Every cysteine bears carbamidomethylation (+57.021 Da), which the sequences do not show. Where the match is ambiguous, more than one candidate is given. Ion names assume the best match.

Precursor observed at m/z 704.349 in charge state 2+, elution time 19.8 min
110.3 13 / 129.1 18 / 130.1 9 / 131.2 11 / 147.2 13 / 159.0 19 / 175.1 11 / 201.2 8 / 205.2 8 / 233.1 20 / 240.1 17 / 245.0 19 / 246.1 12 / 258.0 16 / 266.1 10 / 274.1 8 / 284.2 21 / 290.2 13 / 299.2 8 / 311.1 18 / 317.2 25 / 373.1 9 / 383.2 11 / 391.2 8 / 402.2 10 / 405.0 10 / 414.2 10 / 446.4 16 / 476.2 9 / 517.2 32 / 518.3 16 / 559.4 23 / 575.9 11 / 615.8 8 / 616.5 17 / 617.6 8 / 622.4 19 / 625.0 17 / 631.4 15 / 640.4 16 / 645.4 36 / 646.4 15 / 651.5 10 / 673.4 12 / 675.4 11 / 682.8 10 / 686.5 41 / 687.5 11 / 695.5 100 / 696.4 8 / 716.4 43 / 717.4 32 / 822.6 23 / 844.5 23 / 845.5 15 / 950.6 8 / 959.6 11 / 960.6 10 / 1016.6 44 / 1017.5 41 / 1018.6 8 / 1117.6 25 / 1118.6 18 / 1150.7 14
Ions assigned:
- 147.2: y1 +K
- 284.2: y2 +H
- 383.2: y3 +V
- 675.4: y5 +YE
- 822.6: y6 +F
- 950.6: y7 +K
- 1150.7: y9 +AE
- 575.9: y9++
- 258.0: b2 +EQ
- 129.1: y1-H2O
- 266.1: y2-H2O
- 240.1: b2-H2O
- 311.1: b3-H2O
- 716.4: b6-NH3
- 695.5: parent-H2O++
- 110.3: imm H
Rank 1: EQAEKFYEVHK
P(correct): 98%
Calculated mass: 1406.6830 Da; Explained intensity: 31%; Bond coverage: 7 of 10; Source protein: Nucleoside diphosphate kinase (ndk, A9W4A4); Location: 45-55; Taxon: Methylorubrum extorquens; Order taken from the database: E1-Q2, A3-E4, Y7-E8

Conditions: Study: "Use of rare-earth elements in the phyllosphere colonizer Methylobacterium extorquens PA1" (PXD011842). Origin (species): Methylorubrum extorquens PA1. Experimental condition: strain: PA1; material: bacterial cells. Proteins were digested with trypsin. Acquisition details: instrument Orbitrap Fusion, fragmentation HCD. Low-resolution MS/MS; allow 0.5 m/z on fragment masses.